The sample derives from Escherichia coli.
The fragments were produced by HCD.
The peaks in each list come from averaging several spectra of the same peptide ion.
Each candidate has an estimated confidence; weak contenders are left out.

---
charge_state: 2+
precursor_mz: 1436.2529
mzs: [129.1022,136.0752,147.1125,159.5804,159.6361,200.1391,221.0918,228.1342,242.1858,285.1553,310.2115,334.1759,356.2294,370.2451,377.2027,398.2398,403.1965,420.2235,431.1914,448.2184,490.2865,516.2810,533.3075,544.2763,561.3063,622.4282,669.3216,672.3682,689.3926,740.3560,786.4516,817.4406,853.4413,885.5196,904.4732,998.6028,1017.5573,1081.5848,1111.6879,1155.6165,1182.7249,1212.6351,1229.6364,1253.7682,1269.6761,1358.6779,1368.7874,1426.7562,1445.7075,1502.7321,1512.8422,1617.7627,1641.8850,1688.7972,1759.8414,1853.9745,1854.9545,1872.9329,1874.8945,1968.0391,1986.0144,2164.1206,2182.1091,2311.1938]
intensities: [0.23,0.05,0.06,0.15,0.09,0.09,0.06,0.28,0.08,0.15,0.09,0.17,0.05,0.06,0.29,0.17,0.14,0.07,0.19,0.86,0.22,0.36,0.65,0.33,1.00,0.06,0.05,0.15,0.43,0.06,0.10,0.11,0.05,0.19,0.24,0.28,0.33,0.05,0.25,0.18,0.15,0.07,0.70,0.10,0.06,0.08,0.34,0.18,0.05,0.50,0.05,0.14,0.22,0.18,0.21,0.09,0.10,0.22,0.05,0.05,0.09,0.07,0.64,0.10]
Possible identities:
  YGLN(deam)IKPVILAADGSEPDLSQQALTEK - 99%
Modifications: deamidation on N4 | Molecular formula: C127H207N31O44 | Calculated monoisotopic mass: 2870.4913 Da | Protein match: Leucine--tRNA ligase (leuS, P07813) | Residues: 352-378 | Species: Escherichia coli
Annotated peaks:
129.1022 y1-18
136.0752 imm Y
147.1125 y1
221.0918 b2
242.1858 int. IK
310.2115 int. PVI
334.1759 b3
377.2027 y3
431.1914 b4-18
490.2865 y4
544.2763 b5-18
669.3216 int. PDLSQQ
672.3682 b6-18
689.3926 y6
817.4406 y7
904.4732 y8
1017.5573 y9
1155.6165 y22(2+)
1229.6364 y11
1269.6761 y24(2+)
1358.6779 y12
1445.7075 y13
1502.7321 y14
1617.7627 y15
1688.7972 y16
1759.8414 y17
1854.9545 b18
1872.9329 y18
1968.0391 b19
1986.0144 y19
2164.1206 y21-18
2182.1091 y21
2311.1938 b22